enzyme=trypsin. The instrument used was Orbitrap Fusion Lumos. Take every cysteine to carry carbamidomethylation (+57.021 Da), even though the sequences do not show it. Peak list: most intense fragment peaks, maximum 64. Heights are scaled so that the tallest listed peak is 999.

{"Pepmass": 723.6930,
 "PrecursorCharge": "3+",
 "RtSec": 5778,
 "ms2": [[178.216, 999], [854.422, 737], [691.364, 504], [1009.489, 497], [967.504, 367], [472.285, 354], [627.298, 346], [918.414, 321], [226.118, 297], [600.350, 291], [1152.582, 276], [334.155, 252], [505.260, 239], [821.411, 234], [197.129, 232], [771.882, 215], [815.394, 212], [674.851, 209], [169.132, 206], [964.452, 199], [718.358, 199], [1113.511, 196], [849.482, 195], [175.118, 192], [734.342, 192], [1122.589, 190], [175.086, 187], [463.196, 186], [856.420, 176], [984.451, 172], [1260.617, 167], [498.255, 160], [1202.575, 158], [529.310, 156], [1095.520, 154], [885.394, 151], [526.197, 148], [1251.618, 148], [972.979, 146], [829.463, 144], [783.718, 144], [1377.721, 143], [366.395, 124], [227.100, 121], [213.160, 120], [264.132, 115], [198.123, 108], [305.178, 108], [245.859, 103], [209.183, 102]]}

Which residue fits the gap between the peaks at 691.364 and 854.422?
The step is 163.058; tyrosine (Y) has residue mass 163.063 and matches it.

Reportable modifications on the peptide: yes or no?
No modification to report.

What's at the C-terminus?
K, that is, lysine.

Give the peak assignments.
305.178 is y3 +ASK, 505.260 is y5 +AE, 691.364 is y7 +SV, 854.422 is y8 +Y, 967.504 is y9 +L, 1152.582 is y11 +GQ, 771.882 is y14^2 +YQV, 197.129 is b2 +PV, 498.255 is b5 +SVD, 627.298 is b6 +E, 918.414 is b8 +YQ, 1202.575 is b11 +VGQ, 169.132 is a2

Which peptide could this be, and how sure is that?
PVSVDEYQVGQLYSVAEASK
Probability: 99%
Close rivals: none close

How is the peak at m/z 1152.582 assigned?
The ion at m/z 1152.582 is y11, corresponding to the last 11 residues (GQLYSVAEASK), charge 1+.

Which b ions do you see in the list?
b2, b5, b6, b8 and b11.

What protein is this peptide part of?
Phosphatidylinositol transfer protein alpha isoform (PITPNA, Q00169), residues 12 to 31.